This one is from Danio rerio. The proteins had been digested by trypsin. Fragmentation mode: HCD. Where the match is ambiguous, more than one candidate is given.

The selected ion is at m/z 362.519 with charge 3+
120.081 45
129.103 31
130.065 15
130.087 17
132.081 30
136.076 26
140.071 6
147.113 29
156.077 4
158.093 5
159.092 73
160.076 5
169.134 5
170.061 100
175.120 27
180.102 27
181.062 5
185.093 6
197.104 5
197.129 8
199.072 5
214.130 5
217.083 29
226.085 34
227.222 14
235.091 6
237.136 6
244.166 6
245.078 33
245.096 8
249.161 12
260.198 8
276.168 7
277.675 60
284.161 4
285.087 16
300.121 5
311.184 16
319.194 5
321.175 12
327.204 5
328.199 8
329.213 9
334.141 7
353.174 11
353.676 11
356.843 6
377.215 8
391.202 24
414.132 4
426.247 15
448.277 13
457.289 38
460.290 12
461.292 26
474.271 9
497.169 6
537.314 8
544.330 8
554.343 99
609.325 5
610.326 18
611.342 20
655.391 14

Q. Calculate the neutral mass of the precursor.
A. From (m/z − 1.00728) × 3 we get 1084.535 Da.

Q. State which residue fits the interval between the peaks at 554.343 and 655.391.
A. The residue mass of threonine (T) is 101.048, which matches the gap of 101.048.

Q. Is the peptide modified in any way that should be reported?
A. None to report.

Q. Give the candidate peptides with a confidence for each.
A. WDETPGRPK
Assignment confidence: very high, 99%

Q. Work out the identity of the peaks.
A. y1-H2O (129.103), y1-NH3 (130.087), y1 (147.113), immonium W (159.092), y2 (244.166), y5²⁺ (277.675), internal-PGR (311.184), y6-H2O²⁺ (319.194), y6²⁺ (328.199), prec-NH3³⁺ (356.843), y4 (457.289), y5-NH3 (537.314), y5 (554.343), y6 (655.391)

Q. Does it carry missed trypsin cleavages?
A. No missed sites.

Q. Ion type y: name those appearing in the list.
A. y1, y2, y4, y5 and y6.

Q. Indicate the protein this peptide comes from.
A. Splicing factor 3B subunit 1 (sf3b1, F1QQZ1), residues 244 to 252.

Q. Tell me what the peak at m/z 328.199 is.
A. The annotation at m/z 328.199 is y6²⁺, which stands for the last 6 residues (TPGRPK), charge 2+.